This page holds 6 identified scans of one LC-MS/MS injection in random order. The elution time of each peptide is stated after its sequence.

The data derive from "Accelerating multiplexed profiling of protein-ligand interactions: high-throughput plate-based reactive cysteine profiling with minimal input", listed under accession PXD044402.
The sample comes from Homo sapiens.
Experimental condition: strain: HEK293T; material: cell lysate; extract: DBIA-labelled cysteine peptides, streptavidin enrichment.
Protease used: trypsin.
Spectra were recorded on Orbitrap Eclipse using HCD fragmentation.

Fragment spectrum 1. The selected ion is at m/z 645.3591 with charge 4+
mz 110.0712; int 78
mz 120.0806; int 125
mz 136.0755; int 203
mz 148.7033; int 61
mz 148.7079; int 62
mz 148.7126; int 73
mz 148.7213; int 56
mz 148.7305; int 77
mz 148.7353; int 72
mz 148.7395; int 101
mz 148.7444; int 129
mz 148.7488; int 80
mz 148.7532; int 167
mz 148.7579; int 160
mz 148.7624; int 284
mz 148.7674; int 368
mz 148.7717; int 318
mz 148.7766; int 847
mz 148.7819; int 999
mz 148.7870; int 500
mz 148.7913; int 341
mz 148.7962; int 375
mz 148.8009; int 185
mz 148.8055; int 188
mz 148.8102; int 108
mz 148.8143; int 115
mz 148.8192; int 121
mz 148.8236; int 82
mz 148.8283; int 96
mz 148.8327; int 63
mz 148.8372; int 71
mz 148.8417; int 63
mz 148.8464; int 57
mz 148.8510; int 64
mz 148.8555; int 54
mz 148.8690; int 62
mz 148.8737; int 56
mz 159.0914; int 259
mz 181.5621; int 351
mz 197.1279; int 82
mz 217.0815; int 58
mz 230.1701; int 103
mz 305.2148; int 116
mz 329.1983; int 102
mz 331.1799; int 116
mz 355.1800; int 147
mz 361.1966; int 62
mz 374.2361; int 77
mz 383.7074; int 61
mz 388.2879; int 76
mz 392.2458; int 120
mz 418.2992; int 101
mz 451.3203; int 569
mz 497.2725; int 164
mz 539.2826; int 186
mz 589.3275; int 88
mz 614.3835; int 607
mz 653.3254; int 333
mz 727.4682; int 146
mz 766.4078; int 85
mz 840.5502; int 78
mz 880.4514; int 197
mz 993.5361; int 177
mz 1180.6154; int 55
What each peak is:
- 451.32: y(1)
- 614.38: y(2)
- 727.47: y(3)
- 840.55: y(4)
- 392.25: b(1)
- 539.28: b(2)
- 653.33: b(3)
- 766.41: b(4)
- 880.45: b(5)
- 993.54: b(6)
- 589.33: b(3)-CH4SO
- 136.08: imm. Y
- 159.09: imm. W
- 305.21: intact tag
Match: (tmtpro)-SM(ox)NINLWSEITELLYK(tmtpro)
Assignment confidence: near certain, 99%
Lower-ranked matches: none
RT (min): 178.6

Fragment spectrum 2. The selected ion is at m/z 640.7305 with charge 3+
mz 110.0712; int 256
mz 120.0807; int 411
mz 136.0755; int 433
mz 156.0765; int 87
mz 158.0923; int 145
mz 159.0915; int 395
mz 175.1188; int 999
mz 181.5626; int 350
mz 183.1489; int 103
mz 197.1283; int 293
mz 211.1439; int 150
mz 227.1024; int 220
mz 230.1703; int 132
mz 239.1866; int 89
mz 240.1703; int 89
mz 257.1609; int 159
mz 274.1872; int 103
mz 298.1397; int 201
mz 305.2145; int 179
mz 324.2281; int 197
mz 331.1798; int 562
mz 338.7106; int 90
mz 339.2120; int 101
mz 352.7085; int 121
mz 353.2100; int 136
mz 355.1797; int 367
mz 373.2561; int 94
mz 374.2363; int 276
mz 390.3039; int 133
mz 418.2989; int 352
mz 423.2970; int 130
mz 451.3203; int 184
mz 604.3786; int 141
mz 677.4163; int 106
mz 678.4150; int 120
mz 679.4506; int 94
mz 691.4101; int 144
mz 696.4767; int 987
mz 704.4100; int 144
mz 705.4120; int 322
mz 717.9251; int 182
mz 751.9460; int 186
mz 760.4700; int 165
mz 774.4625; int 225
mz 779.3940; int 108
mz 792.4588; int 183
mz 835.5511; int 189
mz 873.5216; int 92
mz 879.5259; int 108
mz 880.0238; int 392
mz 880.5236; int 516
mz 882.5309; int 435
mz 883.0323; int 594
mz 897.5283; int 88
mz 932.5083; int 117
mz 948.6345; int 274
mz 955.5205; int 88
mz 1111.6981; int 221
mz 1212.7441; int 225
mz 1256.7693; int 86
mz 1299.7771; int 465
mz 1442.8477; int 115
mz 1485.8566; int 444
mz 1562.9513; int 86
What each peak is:
- 175.12: y(1)
- 274.19: y(2)
- 373.26: y(3)
- 696.48: y(6)
- 751.95: y(12) 2+
- 418.30: b(1)
- 604.38: b(2)
- 691.41: b(3)
- 792.46: b(4)
- 955.52: b(5)
- 717.93: b(9) 2+
- 774.46: b(10) 2+
- 158.09: y(1)-NH3
- 257.16: y(2)-NH3
- 679.45: y(6)-NH3
- 835.55: y(7)-NH3
- 948.63: y(8)-NH3
- 1111.70: y(9)-NH3
- 1212.74: y(10)-NH3
- 1299.78: y(11)-NH3
- 1485.86: y(12)-NH3
- 390.30: a(1)
- 183.15: internal PL-CO
- 211.14: internal PL
- 324.23: internal PLL
- 423.30: internal PLLV
- 136.08: imm. Y
- 159.09: imm. W
- 305.21: intact tag
Match: (tmtpro)-LWSTYLRPLLVVR
Assignment confidence: near certain, 99%
Lower-ranked matches: none
RT (min): 116.9

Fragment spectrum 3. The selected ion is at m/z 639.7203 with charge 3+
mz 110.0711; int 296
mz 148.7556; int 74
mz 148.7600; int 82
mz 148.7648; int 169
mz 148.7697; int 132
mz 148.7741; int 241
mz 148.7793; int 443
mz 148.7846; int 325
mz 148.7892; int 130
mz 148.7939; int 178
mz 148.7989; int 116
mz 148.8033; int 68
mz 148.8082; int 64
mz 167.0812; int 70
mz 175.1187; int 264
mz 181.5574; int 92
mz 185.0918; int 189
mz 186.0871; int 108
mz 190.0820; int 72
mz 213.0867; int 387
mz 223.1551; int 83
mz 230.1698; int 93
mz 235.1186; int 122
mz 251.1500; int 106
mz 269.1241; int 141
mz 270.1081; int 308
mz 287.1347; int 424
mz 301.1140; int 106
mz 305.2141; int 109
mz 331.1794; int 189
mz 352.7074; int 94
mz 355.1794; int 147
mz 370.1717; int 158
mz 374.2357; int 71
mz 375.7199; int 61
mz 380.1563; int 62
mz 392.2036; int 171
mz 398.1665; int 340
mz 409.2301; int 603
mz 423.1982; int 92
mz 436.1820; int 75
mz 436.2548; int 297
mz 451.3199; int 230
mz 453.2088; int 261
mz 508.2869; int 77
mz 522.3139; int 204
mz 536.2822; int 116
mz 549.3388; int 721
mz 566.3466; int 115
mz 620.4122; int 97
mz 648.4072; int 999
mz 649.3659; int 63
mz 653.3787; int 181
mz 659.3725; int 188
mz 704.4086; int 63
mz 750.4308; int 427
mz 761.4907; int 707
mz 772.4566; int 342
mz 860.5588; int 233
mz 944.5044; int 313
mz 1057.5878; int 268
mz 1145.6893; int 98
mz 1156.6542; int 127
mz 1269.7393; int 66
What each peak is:
- 175.12: y(1)
- 409.23: y(3)
- 522.31: y(4)
- 659.37: y(5)
- 772.46: y(6)
- 944.50: y(8)
- 1057.59: y(9)
- 1156.65: y(10)
- 1269.74: y(11)
- 436.25: b(1)
- 549.34: b(2)
- 648.41: b(3)
- 761.49: b(4)
- 860.56: b(5)
- 1145.69: b(8)
- 392.20: y(3)-NH3
- 620.41: a(3)
- 223.16: internal LH-CO
- 235.12: internal PH
- 251.15: internal LH
- 423.20: internal GDLH
- 110.07: imm. H
- 305.21: intact tag
Match: (tmtpro)-MLVLVLGDLHIPHR
Assignment confidence: near certain, 99%
Lower-ranked matches: none
RT (min): 115.1

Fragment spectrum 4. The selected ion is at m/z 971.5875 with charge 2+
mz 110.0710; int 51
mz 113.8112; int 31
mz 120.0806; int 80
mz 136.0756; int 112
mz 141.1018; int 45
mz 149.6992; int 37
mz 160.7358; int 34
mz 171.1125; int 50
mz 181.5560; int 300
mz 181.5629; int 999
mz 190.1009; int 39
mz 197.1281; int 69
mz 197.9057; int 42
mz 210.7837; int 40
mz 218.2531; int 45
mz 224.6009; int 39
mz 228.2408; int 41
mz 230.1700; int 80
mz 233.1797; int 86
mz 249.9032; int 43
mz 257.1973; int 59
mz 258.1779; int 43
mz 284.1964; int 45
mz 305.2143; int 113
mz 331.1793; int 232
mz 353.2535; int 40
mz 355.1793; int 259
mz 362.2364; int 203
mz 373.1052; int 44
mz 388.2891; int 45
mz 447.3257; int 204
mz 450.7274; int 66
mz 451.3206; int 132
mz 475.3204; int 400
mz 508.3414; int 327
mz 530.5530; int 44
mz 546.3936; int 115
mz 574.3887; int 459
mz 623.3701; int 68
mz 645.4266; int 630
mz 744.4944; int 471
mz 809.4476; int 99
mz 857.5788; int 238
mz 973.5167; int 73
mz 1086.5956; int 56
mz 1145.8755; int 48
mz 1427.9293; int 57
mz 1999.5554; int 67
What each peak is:
- 451.32: y(1)
- 508.34: y(2)
- 623.37: y(3)
- 809.45: y(4)
- 362.24: b(1)
- 475.32: b(2)
- 574.39: b(3)
- 645.43: b(4)
- 744.49: b(5)
- 857.58: b(6)
- 447.33: a(2)
- 546.39: a(3)
- 171.11: internal VA
- 284.20: internal LVA
- 136.08: imm. Y
- 305.21: intact tag
Match: (tmtpro)-GLVAVLLYWDGK(tmtpro)
Assignment confidence: near certain, 99%
Lower-ranked matches: none
RT (min): 156.7

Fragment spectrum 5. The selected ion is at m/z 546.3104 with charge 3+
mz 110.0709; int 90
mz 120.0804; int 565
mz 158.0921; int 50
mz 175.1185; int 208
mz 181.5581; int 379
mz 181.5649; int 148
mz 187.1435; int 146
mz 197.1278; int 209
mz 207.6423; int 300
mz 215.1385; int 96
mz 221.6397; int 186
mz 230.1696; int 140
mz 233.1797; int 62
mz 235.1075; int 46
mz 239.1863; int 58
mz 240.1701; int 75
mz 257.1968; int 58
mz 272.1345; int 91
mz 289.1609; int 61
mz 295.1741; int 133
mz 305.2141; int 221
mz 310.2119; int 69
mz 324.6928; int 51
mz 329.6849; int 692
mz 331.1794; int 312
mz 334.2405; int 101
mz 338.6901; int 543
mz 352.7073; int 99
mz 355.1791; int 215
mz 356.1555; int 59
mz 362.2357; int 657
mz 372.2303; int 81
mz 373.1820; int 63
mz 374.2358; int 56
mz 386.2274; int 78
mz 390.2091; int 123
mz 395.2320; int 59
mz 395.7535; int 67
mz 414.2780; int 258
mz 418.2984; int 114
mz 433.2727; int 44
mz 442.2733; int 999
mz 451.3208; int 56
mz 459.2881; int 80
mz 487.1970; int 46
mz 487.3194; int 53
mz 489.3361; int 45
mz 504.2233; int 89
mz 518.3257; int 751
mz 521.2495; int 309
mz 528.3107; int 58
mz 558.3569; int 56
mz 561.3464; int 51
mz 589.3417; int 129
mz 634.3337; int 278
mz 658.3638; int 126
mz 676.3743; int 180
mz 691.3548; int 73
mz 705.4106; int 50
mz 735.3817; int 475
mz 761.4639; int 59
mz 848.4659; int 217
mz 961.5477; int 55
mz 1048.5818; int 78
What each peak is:
- 175.12: y(1)
- 289.16: y(2)
- 390.21: y(3)
- 521.25: y(4)
- 634.33: y(5)
- 735.38: y(6)
- 848.47: y(7)
- 961.55: y(8)
- 1048.58: y(9)
- 442.27: b(1)
- 221.64: b(1) 2+
- 589.34: b(2)
- 295.17: b(2) 2+
- 676.37: b(3)
- 338.69: b(3) 2+
- 395.23: b(4) 2+
- 158.09: y(1)-NH3
- 272.13: y(2)-NH3
- 373.18: y(3)-NH3
- 504.22: y(4)-NH3
- 658.36: b(3)-H2O
- 329.68: b(3)-H2O 2+
- 386.23: b(4)-H2O 2+
- 414.28: a(1)
- 561.35: a(2)
- 187.14: internal LT-CO
- 197.13: internal LT-H2O
- 215.14: internal LT
- 235.11: internal FS
- 110.07: imm. H
- 120.08: imm. F
- 305.21: intact tag
Match: (tmtpro)-HFSLLTIMTNR
Assignment confidence: near certain, 99%
Lower-ranked matches: none
RT (min): 75.6

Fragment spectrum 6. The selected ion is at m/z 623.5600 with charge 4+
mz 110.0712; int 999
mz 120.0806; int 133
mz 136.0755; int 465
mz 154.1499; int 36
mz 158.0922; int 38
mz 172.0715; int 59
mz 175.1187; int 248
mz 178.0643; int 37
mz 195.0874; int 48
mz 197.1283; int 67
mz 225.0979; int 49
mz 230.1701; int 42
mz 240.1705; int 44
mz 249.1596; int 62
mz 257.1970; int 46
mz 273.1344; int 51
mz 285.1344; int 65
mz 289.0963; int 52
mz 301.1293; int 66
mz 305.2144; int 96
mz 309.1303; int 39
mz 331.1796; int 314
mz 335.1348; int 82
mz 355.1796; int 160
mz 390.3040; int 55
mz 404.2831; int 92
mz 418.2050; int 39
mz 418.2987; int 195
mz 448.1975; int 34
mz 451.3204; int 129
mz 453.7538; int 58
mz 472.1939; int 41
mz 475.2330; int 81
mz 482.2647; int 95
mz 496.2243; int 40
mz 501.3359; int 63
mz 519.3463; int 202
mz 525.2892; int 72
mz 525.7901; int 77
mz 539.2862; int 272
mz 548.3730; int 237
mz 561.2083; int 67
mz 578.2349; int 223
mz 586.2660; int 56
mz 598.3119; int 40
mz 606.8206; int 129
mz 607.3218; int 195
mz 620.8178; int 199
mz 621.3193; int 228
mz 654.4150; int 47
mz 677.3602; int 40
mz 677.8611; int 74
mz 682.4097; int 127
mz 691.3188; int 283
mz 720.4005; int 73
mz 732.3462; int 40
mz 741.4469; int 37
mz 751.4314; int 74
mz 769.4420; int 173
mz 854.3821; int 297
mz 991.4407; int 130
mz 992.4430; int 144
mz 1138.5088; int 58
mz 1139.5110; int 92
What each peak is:
- 175.12: y(1)
- 418.21: y(3)
- 578.23: y(4)
- 691.32: y(5)
- 854.38: y(6)
- 991.44: y(7)
- 496.22: y(7) 2+
- 1138.51: y(8)
- 418.30: b(1)
- 519.35: b(2)
- 682.41: b(3)
- 769.44: b(4)
- 453.75: b(5) 2+
- 482.26: b(6) 2+
- 539.29: b(7) 2+
- 620.82: b(8) 2+
- 677.36: b(9) 2+
- 158.09: y(1)-NH3
- 561.21: y(4)-NH3
- 501.34: b(2)-H2O
- 751.43: b(4)-H2O
- 390.30: a(1)
- 654.42: a(3)
- 741.45: a(4)
- 172.07: internal GN
- 195.09: internal HG
- 225.10: internal SH
- 273.13: internal HY-CO
- 285.13: internal FH
- 289.10: internal C(cam)Q
- 301.13: internal HY
- 309.13: internal HGN
- 335.13: internal GNY
- 448.20: internal FHY
- 472.19: internal HGNY
- 110.07: imm. H
- 120.08: imm. F
- 136.08: imm. Y
- 305.21: intact tag
- 621.32: b(8) 2+ isotope
- 992.44: y(7) isotope
Match: (tmtpro)-LTYSHGNYLFHYIC(cam)QDR
Assignment confidence: near certain, 99%
Lower-ranked matches: none
RT (min): 56.8